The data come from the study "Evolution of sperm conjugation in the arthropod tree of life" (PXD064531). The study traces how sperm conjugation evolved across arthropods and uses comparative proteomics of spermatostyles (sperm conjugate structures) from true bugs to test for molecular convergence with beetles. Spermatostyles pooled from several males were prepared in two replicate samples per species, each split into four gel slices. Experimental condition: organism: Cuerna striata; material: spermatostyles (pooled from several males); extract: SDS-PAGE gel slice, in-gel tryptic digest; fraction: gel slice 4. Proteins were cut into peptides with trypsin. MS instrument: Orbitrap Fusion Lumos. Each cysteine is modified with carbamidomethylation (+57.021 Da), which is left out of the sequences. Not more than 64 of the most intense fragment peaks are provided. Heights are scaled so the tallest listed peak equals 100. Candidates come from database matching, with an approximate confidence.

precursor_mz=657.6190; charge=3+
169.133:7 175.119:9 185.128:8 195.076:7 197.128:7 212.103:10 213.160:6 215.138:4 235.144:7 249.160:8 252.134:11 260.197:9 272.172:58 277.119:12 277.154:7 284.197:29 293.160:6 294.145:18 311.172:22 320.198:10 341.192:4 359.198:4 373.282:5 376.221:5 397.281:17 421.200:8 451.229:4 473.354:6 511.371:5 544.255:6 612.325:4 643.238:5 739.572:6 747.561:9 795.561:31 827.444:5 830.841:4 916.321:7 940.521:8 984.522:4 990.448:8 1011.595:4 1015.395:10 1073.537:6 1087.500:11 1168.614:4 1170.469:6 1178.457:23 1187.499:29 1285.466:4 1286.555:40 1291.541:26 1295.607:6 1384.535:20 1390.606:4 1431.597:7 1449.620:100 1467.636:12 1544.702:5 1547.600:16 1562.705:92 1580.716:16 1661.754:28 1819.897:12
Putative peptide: NPVIYVACDNDRDS(ph)PR
Match confidence: 98%
Alternative assignments: none
Modified residues: phosphorylation on S14
Molecular formula: C78H124N25O31PS
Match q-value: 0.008
Observed mass: 1969.835 Da
Fragment ions: {"169.133": "internal-PV-CO", "175.119": "y1", "195.076": "b2-NH3", "197.128": "internal-PV", "212.103": "b2", "213.160": "internal-VI", "249.160": "internal-IY-CO", "272.172": "y2", "277.154": "internal-IY", "293.160": "b3-H2O", "294.145": "b3-NH3", "311.172": "b3", "341.192": "y3-H3PO4", "376.221": "internal-VIY", "421.200": "y7-H3PO4++", "612.325": "y5-H3PO4", "643.238": "y10++", "830.841": "y13++", "1187.499": "y10-H3PO4", "1285.466": "y10", "1286.555": "y11-H3PO4", "1384.535": "y11", "1449.620": "y12-H3PO4", "1547.600": "y12", "1562.705": "y13-H3PO4", "1661.754": "y14-H3PO4"}